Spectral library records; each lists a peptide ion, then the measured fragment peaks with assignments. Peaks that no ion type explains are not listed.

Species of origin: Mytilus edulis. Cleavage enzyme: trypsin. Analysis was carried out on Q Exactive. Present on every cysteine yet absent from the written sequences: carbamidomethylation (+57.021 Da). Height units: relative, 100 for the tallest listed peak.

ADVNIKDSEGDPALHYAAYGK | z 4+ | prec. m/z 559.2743
159.076 -- 25.1 <a2> / 186.123 -- 20.7 <y2-H2O> / 187.071 -- 25.6 <b2> / 187.107 -- 29.3 <y2-NH3> /
204.134 -- 38.6 <y2> / 329.145 -- 21.3 <int. DVN> / 367.198 -- 39.1 <y3> / 405.198 -- 28.9 <y7^2> /
419.241 -- 9.6 <int. PALH> / 438.236 -- 18.4 <y4> / 461.743 -- 10.4 <y8^2> / 497.261 -- 8.7 <y9^2> /
509.270 -- 27.6 <y5> / 545.787 -- 100.0 <y10^2> / 631.805 -- 8.7 <y12^2> / 653.339 -- 8.9 <int. PALHYA> /
672.335 -- 54.9 <y6> / 809.393 -- 84.3 <y7> / 905.447 -- 22.2 <y8-NH3> / 922.473 -- 21.8 <y8> /
993.507 -- 8.9 <y9> / 1090.562 -- 35.3 <y10>
Chance of being right: 0.99